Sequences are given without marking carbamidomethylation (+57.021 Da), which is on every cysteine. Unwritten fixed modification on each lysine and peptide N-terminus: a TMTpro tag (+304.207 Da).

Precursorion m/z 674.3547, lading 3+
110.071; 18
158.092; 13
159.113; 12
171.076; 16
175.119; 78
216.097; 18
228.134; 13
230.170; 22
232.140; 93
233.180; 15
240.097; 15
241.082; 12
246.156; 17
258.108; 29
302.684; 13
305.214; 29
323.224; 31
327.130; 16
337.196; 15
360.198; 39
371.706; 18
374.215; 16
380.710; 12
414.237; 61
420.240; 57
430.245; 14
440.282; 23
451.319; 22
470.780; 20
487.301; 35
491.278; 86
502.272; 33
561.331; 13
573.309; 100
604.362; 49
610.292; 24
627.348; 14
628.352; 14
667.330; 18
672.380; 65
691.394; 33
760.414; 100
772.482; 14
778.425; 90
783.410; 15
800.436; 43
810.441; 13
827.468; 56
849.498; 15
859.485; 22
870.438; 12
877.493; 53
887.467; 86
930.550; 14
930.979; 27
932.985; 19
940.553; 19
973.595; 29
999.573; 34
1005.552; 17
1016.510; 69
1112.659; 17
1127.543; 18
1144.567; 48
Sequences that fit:
* DALSSVQESQVAQQAR (prob. 99%)
Mods: only the fixed ones
Calculated mass: 2020.0510 Da
Share of listed intensity explained: 60%
Cleavages seen: 15 of 15
Protein: Apolipoprotein C-III (APOC3, P02656)
Position in protein: 45-60
Measured neutral mass: 2020.042 Da
Residues the ladder does not order: none
Identified fragments: 158.092 = y1-NH3, 175.119 = y1, 216.097 = internal-SQ, 228.134 = internal-VQ, 240.097 = internal-QE-H2O, 246.156 = y2, 258.108 = internal-QE, 305.214 = intact tag, 374.215 = y3, 420.240 = b1, 491.278 = b2, 502.272 = y4, 573.309 = y5, 604.362 = b3, 672.380 = y6, 691.394 = b4, 760.414 = b5-H2O, 778.425 = b5, 783.410 = y7-NH3, 800.436 = y7, 849.498 = a6, 859.485 = b6-H2O, 870.438 = y8-NH3, 877.493 = b6, 887.467 = y8, 1005.552 = b7, 1016.510 = y9, 1127.543 = y10-NH3, 1144.567 = y10

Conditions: The biological source of the sample is Homo sapiens. Enzymatic digestion was performed using trypsin. Spectra were acquired by HCD fragmentation; the instrument was Orbitrap Exploris 480.